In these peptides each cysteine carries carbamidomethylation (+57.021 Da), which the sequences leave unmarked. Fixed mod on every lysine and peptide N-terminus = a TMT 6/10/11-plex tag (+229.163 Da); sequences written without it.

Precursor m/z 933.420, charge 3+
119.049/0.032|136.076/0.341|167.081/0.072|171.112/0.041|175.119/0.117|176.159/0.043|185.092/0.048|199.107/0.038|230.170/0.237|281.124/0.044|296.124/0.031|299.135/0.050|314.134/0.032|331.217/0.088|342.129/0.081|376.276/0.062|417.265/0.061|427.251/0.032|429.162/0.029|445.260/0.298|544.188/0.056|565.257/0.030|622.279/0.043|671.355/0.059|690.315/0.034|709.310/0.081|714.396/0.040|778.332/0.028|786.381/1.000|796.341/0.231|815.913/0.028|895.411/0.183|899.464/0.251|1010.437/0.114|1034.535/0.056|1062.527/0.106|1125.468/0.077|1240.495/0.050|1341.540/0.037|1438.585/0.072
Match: TNPEDIYPSNPTDDDVSSGSSSER (confidence 99%)
Mods: only the fixed ones
Calculated mass: 2797.2365 Da
Matched intensity: 95%
Bond coverage: 17 of 23
Protein: CD44 antigen (CD44, P16070)
Peak annotations:
* 175.119 = y1
* 565.257 = y5
* 622.279 = y6
* 709.310 = y7
* 796.341 = y8
* 895.411 = y9
* 1010.437 = y10
* 1125.468 = y11
* 1240.495 = y12
* 1341.540 = y13
* 1438.585 = y14
* 331.217 = b1
* 445.260 = b2
* 671.355 = b4
* 786.381 = b5
* 899.464 = b6
* 1062.527 = b7
* 778.332 = y8-H2O
* 427.251 = b2-H2O
* 417.265 = a2
* 1034.535 = a7
* 167.081 = internal PS-H2O
* 171.112 = internal PT-CO
* 185.092 = internal PS
* 199.107 = internal PT
* 281.124 = internal PSN-H2O
* 296.124 = internal PTD-H2O
* 299.135 = internal PSN
* 314.134 = internal PTD
* 342.129 = internal PED
* 429.162 = internal PTDD
* 544.188 = internal PTDDD
* 136.076 = Imm-Y
* 230.170 = intact tag

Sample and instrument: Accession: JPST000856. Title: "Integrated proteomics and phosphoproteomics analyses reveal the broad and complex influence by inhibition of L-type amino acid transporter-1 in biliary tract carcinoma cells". Organism(s): Homo sapiens. The sample: strain: KKU-100; material: biliary tract cancer cells; extract: whole proteome. Cleavage enzyme: trypsin. The peptides were measured on Q Exactive.